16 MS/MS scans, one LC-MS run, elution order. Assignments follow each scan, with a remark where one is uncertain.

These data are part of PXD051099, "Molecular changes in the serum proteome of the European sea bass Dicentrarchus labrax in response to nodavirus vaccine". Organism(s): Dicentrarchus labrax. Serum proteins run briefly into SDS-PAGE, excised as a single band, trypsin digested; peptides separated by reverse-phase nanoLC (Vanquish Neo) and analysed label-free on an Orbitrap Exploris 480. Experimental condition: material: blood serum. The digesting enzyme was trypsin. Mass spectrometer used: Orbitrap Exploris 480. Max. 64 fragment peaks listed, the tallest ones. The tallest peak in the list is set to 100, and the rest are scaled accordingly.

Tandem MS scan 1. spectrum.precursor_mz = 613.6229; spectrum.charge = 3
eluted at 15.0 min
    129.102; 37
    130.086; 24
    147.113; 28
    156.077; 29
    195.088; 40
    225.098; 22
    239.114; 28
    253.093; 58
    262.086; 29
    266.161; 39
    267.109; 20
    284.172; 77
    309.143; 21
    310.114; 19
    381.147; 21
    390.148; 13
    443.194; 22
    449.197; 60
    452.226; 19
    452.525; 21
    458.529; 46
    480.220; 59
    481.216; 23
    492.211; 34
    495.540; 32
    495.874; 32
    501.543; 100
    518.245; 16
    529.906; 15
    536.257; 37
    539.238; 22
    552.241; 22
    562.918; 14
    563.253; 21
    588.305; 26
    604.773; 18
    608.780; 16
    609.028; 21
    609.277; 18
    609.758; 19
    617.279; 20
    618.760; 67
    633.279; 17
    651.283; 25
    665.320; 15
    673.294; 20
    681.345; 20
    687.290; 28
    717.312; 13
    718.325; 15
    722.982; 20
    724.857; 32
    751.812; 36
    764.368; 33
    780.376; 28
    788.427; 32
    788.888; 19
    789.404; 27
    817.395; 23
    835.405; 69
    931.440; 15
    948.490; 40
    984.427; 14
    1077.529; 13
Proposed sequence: TC[+57.0215]QSWSAQTPHKHNR at M+1, probability 70%
Peak assignments:
  262.086 b(2)
  390.148 b(3)
  588.305 y(10)^2+
  681.345 y(11)^2+
  724.857 y(12)^2+
  780.376 y(13)-17^2+
  788.427 y(6)
  788.888 y(13)^2+

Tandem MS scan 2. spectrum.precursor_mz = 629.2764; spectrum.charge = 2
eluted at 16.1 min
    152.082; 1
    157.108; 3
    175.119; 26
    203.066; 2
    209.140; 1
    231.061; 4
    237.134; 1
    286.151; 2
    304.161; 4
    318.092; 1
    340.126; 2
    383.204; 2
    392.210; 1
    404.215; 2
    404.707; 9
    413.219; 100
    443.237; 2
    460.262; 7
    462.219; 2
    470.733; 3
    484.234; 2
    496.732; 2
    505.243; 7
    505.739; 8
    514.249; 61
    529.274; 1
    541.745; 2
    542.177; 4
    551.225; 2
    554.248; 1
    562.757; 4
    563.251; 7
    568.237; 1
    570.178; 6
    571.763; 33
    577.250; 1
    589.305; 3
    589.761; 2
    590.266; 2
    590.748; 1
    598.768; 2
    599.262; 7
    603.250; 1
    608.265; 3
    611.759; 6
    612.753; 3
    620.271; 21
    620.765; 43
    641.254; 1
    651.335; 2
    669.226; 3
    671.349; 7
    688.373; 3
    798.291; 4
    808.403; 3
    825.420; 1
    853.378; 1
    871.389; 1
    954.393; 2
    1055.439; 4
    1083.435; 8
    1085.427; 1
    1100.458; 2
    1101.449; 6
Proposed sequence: DDSDHVERER, probability 99%
Calculated mass: 1256.5382 Da
Matched intensity: 85%
Peak assignments:
  157.108 y(1)-18
  175.119 y(1)
  203.066 a(2)
  209.140 int. HV-28
  231.061 b(2)
  237.134 int. HV
  286.151 y(2)-18
  304.161 y(2)
  318.092 b(3)
  340.126 int. SDH
  404.215 y(6)-18^2+
  404.707 y(6)-17^2+
  413.219 y(6)^2+
  443.237 y(3)-17
  460.262 y(3)
  462.219 y(7)-17^2+
  470.733 y(7)^2+
  505.243 y(8)-18^2+
  505.739 y(8)-17^2+
  514.249 y(8)^2+
  562.757 y(9)-18^2+
  563.251 y(9)-17^2+
  570.178 b(5)
  571.763 y(9)^2+
  589.305 y(4)
  620.271 precursor-18^2+
  620.765 precursor-17^2+
  671.349 y(5)-17
  688.373 y(5)
  798.291 b(7)
  808.403 y(6)-17
  954.393 b(8)
  1055.439 a(9)
  1083.435 b(9)

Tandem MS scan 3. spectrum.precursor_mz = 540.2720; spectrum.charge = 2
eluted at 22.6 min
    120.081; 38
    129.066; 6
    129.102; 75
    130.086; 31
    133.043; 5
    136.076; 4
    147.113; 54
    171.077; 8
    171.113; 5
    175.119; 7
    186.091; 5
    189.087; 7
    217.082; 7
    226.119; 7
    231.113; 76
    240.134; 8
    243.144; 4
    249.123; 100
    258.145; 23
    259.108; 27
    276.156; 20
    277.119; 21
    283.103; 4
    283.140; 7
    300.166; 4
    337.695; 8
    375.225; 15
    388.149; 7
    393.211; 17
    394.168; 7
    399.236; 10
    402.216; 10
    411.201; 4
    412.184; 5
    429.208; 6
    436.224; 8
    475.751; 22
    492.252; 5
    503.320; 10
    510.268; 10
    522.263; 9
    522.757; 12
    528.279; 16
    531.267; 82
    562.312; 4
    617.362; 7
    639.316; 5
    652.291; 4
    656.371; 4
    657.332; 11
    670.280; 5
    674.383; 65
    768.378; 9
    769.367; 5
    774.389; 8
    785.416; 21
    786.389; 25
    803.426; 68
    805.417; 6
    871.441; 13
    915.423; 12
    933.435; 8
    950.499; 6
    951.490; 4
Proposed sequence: EFEGNKVEK, probability 99%
Calculated mass: 1078.5295 Da
Matched intensity: 70%
Peak assignments:
  120.081 immonium F
  129.102 y(1)-18
  130.086 y(1)-17
  147.113 y(1)
  243.144 int. NK
  249.123 a(2)
  258.145 y(2)-18
  259.108 b(2)-18
  276.156 y(2)
  277.119 b(2)
  300.166 int. GNK
  337.695 y(6)^2+
  375.225 y(3)
  388.149 b(3)-18
  393.211 y(7)-18^2+
  399.236 int. GNKV
  402.216 y(7)^2+
  429.208 int. EGNK
  475.751 y(8)^2+
  503.320 y(4)
  531.267 precursor-18^2+
  617.362 y(5)
  656.371 y(6)-18
  674.383 y(6)
  785.416 y(7)-18
  803.426 y(7)
  915.423 b(8)-18
  933.435 b(8)
  950.499 y(8)

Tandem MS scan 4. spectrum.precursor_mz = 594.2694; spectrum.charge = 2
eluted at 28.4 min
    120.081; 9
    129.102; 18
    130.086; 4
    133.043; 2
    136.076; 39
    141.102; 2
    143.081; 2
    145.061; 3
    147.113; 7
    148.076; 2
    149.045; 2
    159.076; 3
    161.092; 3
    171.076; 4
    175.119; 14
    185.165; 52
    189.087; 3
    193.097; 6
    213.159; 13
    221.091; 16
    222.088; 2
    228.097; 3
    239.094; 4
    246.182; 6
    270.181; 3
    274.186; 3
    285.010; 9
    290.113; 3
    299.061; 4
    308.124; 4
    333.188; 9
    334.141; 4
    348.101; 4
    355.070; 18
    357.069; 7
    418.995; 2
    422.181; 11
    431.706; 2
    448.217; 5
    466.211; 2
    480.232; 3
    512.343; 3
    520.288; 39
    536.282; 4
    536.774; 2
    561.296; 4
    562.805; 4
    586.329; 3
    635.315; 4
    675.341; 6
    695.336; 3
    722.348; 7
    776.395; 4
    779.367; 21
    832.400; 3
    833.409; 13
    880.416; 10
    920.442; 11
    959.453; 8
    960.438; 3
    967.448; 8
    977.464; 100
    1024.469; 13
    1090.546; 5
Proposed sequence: no peptide assigned

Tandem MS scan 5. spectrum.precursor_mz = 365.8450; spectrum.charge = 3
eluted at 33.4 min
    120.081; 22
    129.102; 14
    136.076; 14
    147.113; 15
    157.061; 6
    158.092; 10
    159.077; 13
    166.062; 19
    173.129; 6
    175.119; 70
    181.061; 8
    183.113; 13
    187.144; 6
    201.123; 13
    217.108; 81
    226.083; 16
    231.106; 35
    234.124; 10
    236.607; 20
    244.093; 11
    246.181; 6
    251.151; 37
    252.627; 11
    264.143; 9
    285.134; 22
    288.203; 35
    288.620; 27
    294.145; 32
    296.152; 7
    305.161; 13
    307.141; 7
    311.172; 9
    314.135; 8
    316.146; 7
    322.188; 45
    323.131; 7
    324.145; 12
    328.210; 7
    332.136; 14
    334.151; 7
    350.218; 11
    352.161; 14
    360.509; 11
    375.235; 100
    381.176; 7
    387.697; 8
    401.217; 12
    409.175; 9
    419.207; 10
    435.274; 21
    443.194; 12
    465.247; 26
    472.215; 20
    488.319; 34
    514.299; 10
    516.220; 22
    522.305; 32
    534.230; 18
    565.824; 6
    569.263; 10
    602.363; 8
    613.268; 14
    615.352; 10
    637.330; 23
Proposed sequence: IHVDPDN[-17.0265]FR, probability 55%; alternatively LHVDPDN[-17.0265]FR, probability 15%
Mass alone cannot separate the I and L versions.
Peak assignments under the best match:
  120.081 immonium F
  158.092 y(1)-17
  175.119 y(1)
  251.151 b(2)
  305.161 y(2)-17
  307.141 y(5)-18^2+
  316.146 y(5)^2+
  322.188 y(2)
  350.218 b(3)
  352.161 int. HVD
  419.207 y(3)
  465.247 b(4)
  516.220 y(4)-18
  534.230 y(4)
  613.268 y(5)-18

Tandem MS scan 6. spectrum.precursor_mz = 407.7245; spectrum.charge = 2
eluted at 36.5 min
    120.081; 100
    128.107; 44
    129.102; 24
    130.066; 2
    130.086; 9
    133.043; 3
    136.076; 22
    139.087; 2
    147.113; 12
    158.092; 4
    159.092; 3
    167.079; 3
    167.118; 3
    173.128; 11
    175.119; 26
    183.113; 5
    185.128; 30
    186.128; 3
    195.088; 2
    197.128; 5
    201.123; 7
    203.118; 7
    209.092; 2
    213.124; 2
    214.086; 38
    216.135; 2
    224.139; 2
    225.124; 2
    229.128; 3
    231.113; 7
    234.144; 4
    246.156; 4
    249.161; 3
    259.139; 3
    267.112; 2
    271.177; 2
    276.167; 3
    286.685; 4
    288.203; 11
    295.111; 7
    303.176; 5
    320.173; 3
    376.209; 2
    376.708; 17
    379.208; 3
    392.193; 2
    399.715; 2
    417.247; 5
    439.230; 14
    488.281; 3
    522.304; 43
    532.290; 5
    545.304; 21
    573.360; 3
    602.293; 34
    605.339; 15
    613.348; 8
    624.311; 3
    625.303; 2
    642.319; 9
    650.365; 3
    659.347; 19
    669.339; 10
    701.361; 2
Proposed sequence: [+42.0106]-INGAEIR, probability 80%; alternatively [+42.0106]-LNGAEIR, probability 5%
Mass alone cannot separate the I and L versions.
Peak assignments under the best match:
  128.107 a(1)
  158.092 y(1)-17
  175.119 y(1)
  271.177 y(2)-17
  288.203 y(2)
  417.247 y(3)
  488.281 y(4)
  545.304 y(5)
  642.319 y(6)-17
  659.347 y(6)

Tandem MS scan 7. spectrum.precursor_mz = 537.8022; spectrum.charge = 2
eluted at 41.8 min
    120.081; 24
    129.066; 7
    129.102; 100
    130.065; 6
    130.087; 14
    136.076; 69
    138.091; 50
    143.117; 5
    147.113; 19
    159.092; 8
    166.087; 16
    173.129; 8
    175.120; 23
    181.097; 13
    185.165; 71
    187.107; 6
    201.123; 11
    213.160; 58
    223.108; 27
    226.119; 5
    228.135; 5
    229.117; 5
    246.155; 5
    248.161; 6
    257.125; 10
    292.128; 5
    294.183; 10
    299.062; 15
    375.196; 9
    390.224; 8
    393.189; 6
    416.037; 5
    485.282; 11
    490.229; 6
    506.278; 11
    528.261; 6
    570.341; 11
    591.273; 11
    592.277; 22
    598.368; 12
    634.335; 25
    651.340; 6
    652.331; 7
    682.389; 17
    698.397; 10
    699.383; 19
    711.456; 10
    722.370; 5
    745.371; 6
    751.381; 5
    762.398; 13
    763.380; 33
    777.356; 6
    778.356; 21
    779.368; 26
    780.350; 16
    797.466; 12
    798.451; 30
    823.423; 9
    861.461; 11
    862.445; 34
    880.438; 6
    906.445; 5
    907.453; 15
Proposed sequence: VLVQ[+0.9840]QLM[+15.9949]AR, probability 98%
Calculated mass: 1073.5903 Da
Matched intensity: 31%
Peak assignments:
  175.120 y(1)
  185.165 a(2)
  213.160 b(2)
  246.155 y(2)
  393.189 y(3)
  506.278 y(4)
  570.341 y(5)-64
  634.335 y(5)
  699.383 y(6)-64
  763.380 y(6)
  798.451 y(7)-64
  862.445 y(7)

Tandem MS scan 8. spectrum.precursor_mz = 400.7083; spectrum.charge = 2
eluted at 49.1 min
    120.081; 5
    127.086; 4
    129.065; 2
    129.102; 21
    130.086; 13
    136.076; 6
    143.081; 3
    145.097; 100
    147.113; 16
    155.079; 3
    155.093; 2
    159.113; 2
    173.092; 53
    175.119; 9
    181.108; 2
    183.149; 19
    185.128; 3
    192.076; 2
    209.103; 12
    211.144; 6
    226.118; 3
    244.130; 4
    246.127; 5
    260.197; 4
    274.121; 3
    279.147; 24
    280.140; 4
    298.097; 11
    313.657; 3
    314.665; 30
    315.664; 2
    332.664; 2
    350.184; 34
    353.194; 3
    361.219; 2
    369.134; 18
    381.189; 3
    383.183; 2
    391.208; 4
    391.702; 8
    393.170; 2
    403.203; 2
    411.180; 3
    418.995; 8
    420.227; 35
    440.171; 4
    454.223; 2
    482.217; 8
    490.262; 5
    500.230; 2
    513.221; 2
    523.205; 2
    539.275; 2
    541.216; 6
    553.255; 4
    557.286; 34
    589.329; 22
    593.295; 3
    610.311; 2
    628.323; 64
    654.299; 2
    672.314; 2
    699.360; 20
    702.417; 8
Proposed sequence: TAAHC[+57.0215]LK, probability 98%
Calculated mass: 799.4011 Da
Matched intensity: 81%
Peak assignments:
  129.102 y(1)-18
  130.086 y(1)-17
  143.081 int. AA
  145.097 a(2)
  147.113 y(1)
  155.079 b(2)-18
  173.092 b(2)
  181.108 int. AH-28
  209.103 int. AH
  226.118 b(3)-18
  244.130 b(3)
  246.127 int. C[+57.0215]L-28
  260.197 y(2)
  274.121 int. C[+57.0215]L
  279.147 y(4)^2+
  280.140 int. AAH
  298.097 int. HC[+57.0215]
  314.665 y(5)^2+
  350.184 y(6)^2+
  353.194 a(4)
  369.134 int. AHC[+57.0215]
  381.189 b(4)
  391.702 precursor-18^2+
  403.203 y(3)-17
  411.180 int. HC[+57.0215]L
  420.227 y(3)
  440.171 int. AAHC[+57.0215]
  482.217 int. AHC[+57.0215]L
  513.221 a(5)
  523.205 b(5)-18
  539.275 y(4)-18
  541.216 b(5)
  557.286 y(4)
  628.323 y(5)
  654.299 b(6)
  699.360 y(6)

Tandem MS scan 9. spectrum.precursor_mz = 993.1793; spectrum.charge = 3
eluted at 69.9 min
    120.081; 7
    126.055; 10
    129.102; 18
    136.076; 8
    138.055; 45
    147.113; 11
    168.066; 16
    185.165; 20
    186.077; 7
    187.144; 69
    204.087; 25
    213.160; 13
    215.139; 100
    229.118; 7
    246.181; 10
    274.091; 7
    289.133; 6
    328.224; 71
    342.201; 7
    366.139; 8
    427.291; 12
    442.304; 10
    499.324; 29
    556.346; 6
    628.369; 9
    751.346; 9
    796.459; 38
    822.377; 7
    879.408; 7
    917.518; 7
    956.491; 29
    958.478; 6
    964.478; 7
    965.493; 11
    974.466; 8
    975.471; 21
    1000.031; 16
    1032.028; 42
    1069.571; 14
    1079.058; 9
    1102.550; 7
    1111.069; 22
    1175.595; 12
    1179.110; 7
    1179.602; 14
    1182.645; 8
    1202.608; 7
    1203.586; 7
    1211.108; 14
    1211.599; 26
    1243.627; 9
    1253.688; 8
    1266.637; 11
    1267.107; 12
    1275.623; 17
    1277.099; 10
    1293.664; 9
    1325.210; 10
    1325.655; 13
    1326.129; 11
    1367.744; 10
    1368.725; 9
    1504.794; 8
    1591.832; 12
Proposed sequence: TLLVEAEGTPQM[+15.9949]VSHNALLC[+57.0215]PAEGPVVK at M+1, probability 95%; alternatively TLLVEAEGTP[+15.9949]QMVSHNALLC[+57.0215]PAEGPVVK at M+1, probability 5%
Same sequence; the site is what is uncertain.
Calculated mass: 2975.5096 Da
Matched intensity: 69%
Peak assignments under the best match:
  129.102 y(1)-18
  147.113 y(1)
  185.165 int. LV-28
  187.144 a(2)
  213.160 int. LV
  215.139 b(2)
  229.118 int. VE
  246.181 y(2)
  328.224 b(3)
  342.201 int. LVE
  427.291 b(4)
  442.304 y(4)
  499.324 y(5)
  628.369 y(6)
  796.459 y(8)
  956.491 y(9)
  1000.031 y(19)-64^2+
  1032.028 y(19)^2+
  1069.571 y(10)
  1079.058 y(21)-64^2+
  1102.550 y(21)-17^2+
  1111.069 y(21)^2+
  1175.595 y(22)^2+
  1179.110 y(23)-64^2+
  1179.602 y(23)-64^2+ iso1
  1182.645 y(11)
  1211.108 y(23)^2+
  1211.599 y(23)^2+ iso1
  1243.627 y(24)-64^2+
  1253.688 y(12)
  1267.107 y(24)-17^2+
  1275.623 y(24)^2+
  1367.744 y(13)
  1504.794 y(14)
  1591.832 y(15)

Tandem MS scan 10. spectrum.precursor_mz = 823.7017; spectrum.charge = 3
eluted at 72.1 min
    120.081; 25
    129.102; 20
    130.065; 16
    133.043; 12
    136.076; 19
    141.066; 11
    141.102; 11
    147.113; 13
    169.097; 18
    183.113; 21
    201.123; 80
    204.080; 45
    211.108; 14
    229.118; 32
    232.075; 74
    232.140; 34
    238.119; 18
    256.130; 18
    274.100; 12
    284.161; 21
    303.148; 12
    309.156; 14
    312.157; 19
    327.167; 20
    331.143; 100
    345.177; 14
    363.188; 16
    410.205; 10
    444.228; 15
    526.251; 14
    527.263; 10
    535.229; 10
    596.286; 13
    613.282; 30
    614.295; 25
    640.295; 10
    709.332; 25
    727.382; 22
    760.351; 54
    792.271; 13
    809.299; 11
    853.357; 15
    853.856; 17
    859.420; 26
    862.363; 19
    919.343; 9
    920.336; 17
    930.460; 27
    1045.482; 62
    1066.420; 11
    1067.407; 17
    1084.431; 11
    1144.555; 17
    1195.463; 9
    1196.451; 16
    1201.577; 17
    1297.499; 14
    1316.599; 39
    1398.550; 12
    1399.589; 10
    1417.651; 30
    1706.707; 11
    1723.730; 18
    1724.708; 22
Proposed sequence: C[+57.0215]AVITSIPASATTEFQ[-17.0265]C[+57.0215]NGMDGR, probability 30%; alternatively C[+57.0215]AVITSIPASATTEFQC[+57.0215]N[-17.0265]GMDGR, probability 25%
Same sequence; the site is what is uncertain.
Peak assignments under the best match:
  120.081 immonium F
  133.043 a(1)
  204.080 a(2)
  232.075 b(2)
  232.140 y(2)
  238.119 int. PAS-18
  256.130 int. PAS
  303.148 a(3)
  327.167 int. PASA
  331.143 b(3)
  444.228 b(4)
  527.263 b(5)-18
  535.229 y(5)
  614.295 b(6)-18
  727.382 b(7)-18
  792.271 y(7)-17
  809.299 y(7)
  853.856 y(16)-18^2+
  920.336 y(8)
  1067.407 y(9)
  1196.451 y(10)
  1297.499 y(11)
  1398.550 y(12)
  1706.707 y(16)-18
  1724.708 y(16)

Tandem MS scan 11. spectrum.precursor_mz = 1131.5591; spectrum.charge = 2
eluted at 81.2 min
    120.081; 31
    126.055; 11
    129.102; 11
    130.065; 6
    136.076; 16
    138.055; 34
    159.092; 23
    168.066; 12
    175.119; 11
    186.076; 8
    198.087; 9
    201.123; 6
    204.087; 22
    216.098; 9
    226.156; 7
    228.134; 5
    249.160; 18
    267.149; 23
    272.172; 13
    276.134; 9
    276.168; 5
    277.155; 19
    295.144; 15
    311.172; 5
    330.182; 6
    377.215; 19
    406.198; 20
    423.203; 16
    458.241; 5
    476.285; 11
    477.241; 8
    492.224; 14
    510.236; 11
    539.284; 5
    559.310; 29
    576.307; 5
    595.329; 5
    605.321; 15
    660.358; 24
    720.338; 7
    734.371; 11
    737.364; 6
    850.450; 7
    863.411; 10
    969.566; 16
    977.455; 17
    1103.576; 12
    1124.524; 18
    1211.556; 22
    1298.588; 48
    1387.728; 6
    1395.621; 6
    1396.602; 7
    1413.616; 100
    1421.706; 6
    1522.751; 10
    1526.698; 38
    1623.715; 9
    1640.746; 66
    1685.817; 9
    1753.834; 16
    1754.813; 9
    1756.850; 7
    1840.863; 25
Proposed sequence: YLEVAYTC[+57.0215]EYPVITPKDTV at M+1, probability 99%
Calculated mass: 2260.0973 Da
Matched intensity: 19%
Peak assignments:
  136.076 immonium Y
  201.123 y(2)-18
  249.160 a(2)
  277.155 b(2)
  406.198 b(3)
  476.285 y(9)-18^2+
  559.310 y(5)
  576.307 b(5)
  660.358 y(6)
  969.566 y(9)
  1421.706 y(12)
  1522.751 y(13)
  1685.817 y(14)
  1756.850 y(15)

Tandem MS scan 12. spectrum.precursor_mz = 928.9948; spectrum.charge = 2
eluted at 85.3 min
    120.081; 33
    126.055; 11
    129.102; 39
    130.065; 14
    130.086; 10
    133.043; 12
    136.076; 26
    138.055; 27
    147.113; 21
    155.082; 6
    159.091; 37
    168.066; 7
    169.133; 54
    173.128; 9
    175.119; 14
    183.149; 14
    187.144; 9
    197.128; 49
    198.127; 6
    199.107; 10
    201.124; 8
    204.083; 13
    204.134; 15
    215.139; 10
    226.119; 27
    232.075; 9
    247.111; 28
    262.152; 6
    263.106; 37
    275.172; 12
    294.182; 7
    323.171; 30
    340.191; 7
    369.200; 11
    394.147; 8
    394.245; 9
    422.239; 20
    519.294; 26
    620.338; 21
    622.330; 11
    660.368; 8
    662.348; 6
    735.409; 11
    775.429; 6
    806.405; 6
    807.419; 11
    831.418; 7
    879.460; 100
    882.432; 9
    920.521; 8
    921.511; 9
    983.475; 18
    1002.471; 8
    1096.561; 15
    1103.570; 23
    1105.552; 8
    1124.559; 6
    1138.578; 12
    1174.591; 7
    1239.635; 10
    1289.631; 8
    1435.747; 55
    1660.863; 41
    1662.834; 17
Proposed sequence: VPPQPEIITFDTPFAGK, probability 99%
Calculated mass: 1855.9720 Da
Matched intensity: 57%
Peak assignments:
  120.081 immonium F
  129.102 y(1)-18
  130.086 y(1)-17
  147.113 y(1)
  169.133 a(2)
  187.144 int. IT-28
  197.128 b(2)
  199.107 int. TP
  204.134 y(2)
  215.139 int. IT
  226.119 int. PQ
  275.172 y(3)
  294.182 b(3)
  323.171 int. PPQ
  394.245 a(4)
  422.239 b(4)
  519.294 b(5)
  620.338 y(6)
  662.348 int. PPQPEI
  879.460 y(16)^2+
  882.432 y(8)
  983.475 y(9)
  1096.561 y(10)
  1435.747 b(13)
  1660.863 y(15)

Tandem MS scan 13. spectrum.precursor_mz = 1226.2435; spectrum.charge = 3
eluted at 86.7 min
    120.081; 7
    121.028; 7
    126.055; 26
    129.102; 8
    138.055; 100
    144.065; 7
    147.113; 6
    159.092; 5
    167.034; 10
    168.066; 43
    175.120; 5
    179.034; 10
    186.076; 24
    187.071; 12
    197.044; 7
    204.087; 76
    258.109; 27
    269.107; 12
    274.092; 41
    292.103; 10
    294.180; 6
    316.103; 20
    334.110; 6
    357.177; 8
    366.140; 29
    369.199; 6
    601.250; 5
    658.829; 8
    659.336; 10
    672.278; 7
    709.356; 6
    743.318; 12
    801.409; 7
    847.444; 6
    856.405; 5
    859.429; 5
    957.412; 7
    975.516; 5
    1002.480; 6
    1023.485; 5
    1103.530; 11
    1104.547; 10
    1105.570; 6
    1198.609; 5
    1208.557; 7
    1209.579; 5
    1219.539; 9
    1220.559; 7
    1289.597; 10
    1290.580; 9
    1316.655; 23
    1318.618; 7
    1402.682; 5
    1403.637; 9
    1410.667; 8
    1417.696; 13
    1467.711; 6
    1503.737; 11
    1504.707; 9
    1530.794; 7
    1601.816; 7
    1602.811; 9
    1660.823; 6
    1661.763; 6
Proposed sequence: MHSSASNGM[+15.9949]TLALEQGDQLSVTLWTGNSIFDHGR, probability 85%
Calculated mass: 3675.7046 Da
Matched intensity: 13%
Peak assignments:
  120.081 immonium F
  159.092 immonium W
  175.120 y(1)
  269.107 b(2)
  369.199 y(3)
  601.250 b(6)
  1002.480 y(9)
  1023.485 y(18)^2+
  1103.530 y(10)
  1220.559 precursor-17^3+
  1289.597 y(11)
  1402.682 y(12)
  1503.737 y(13)
  1602.811 y(14)

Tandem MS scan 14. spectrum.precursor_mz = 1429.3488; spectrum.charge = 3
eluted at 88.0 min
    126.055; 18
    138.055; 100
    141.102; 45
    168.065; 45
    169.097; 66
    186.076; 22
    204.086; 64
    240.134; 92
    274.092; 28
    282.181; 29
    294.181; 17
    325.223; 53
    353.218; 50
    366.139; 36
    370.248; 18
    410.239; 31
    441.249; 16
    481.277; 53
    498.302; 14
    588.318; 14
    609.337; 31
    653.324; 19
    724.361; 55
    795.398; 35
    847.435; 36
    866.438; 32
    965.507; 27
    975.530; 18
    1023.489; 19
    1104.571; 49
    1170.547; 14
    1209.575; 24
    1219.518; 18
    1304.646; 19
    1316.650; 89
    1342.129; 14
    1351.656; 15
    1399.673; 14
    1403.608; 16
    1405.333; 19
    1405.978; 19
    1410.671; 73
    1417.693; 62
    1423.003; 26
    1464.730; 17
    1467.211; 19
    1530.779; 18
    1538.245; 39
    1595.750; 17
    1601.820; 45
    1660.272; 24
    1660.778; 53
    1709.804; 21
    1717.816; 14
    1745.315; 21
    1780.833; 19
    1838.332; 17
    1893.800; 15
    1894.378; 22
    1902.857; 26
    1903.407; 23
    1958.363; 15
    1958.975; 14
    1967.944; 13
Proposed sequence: SVSLSSYELSSLFFTGDYTDFYSSRDHATNVGIMFRGK at M+1, probability 60%
Peak assignments:
  169.097 b(2)-18
  588.318 y(11)-18^2+
  724.361 b(7)
  1423.003 precursor-18^3+
  1601.820 y(14)
  1660.272 y(29)^2+
  1660.778 y(29)^2+ iso1

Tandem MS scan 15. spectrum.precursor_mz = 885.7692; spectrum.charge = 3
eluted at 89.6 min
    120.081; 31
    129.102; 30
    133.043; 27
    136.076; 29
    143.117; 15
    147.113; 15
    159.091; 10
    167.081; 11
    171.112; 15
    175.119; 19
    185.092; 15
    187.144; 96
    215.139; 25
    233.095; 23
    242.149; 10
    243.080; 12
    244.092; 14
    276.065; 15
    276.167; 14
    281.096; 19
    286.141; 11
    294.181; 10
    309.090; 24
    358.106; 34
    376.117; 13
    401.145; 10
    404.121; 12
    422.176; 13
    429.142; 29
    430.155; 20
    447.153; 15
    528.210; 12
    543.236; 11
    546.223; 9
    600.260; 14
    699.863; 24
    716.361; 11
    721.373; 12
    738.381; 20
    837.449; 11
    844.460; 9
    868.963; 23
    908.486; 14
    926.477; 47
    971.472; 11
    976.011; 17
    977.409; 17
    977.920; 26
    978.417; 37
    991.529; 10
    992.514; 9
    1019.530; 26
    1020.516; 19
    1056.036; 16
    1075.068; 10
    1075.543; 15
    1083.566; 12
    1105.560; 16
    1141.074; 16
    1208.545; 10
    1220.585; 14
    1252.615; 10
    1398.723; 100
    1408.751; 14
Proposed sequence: TIC[+57.0215]DQSVN[+0.9840]SLQGSIDKAVGYLETR, probability 95%; alternatively TIC[+57.0215]DQSVNSLQ[+0.9840]GSIDKAVGYLETR, probability 5%
Same sequence; the site is what is uncertain.
Calculated mass: 2654.2858 Da
Matched intensity: 33%
Peak assignments under the best match:
  133.043 immonium C(cam)
  136.076 immonium Y
  175.119 y(1)
  187.144 a(2)
  215.139 b(2)
  276.167 y(2)
  738.381 y(6)
  837.449 y(7)
  868.963 y(16)^2+
  908.486 y(8)
  926.477 y(17)^2+
  976.011 y(18)^2+
  1019.530 y(19)^2+
  1083.566 y(20)^2+
  1141.074 y(21)^2+
  1408.751 y(13)

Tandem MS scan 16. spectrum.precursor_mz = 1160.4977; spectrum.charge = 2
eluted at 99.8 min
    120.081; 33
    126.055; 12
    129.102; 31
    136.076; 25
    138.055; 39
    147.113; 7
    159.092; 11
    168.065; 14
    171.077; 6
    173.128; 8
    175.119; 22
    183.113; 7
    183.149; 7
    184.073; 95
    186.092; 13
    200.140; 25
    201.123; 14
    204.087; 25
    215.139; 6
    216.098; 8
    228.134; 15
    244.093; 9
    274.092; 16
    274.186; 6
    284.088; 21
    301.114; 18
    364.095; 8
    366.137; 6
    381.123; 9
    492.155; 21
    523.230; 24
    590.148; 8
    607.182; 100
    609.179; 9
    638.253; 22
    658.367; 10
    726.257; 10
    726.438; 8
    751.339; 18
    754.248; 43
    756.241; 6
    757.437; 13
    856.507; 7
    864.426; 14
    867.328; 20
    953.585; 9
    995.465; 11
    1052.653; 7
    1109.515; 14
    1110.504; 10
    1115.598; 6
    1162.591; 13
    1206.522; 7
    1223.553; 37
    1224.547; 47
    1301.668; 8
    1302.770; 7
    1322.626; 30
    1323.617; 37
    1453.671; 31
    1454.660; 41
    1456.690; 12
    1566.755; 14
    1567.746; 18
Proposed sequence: C[+39.9949]YGQDFLMVNNMLLDC[+57.0215]TSR, probability 70%
Peak assignments:
  120.081 immonium F
  136.076 immonium Y
  175.119 y(1)
  216.098 int. QD-28
  244.093 int. QD
  301.114 int. GQD
  364.095 b(3)
  492.155 b(4)
  523.230 y(4)
  590.148 b(5)-17
  607.182 b(5)
  638.253 y(5)
  726.257 a(6)
  751.339 y(6)
  754.248 b(6)
  864.426 y(7)
  867.328 b(7)
  995.465 y(8)
  1109.515 y(9)
  1206.522 y(10)-17
  1223.553 y(10)
  1224.547 y(10) iso1
  1322.626 y(11)
  1453.671 y(12)
  1566.755 y(13)
  1567.746 y(13) iso1